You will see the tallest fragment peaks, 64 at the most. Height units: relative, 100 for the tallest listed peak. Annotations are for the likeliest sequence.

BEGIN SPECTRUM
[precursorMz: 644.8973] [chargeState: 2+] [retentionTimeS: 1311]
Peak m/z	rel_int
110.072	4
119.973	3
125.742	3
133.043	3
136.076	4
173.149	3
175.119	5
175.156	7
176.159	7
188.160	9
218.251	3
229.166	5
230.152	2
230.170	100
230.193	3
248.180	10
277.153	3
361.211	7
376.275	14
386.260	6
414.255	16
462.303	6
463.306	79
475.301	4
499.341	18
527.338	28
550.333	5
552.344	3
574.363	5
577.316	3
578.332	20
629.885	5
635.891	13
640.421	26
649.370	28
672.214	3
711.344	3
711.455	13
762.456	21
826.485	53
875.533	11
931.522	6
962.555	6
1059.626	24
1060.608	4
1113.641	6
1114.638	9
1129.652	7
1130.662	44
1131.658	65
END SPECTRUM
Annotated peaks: 376.275 y1 +K(tmt), 463.306 y2 +S, 578.332 y3 +D, 649.370 y4 +A, 762.456 y5 +L, 875.533 y6 +L, 414.255 b2 +(tmt)-PS, 527.338 b3 +L, 640.421 b4 +L, 711.455 b5 +A, 826.485 b6 +D, 386.260 a2, 499.341 a3, 635.891 parent-H2O 2+, 230.170 cleaved tag
Peptide: (tmt)-PSLLADSK(tmt) 0.99
Modifications: a TMT 6/10/11-plex tag on the N-terminus and a TMT 6/10/11-plex tag on K8; Monoisotopic mass: 1287.7804 Da; Share of listed intensity explained: 61%; Bonds covered: 6 of 7; Taxon: Gallus gallus; Order taken from the database: P1-S2

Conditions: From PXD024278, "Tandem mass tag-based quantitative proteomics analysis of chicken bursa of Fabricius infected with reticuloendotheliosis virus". organism=Gallus gallus. Recorded for this sample: strain: specific-pathogen-free chicken; material: bursa of Fabricius; fraction: 5. Peptides were produced with trypsin as the protease. Note that the data were acquired on Q Exactive Plus with HCD fragmentation.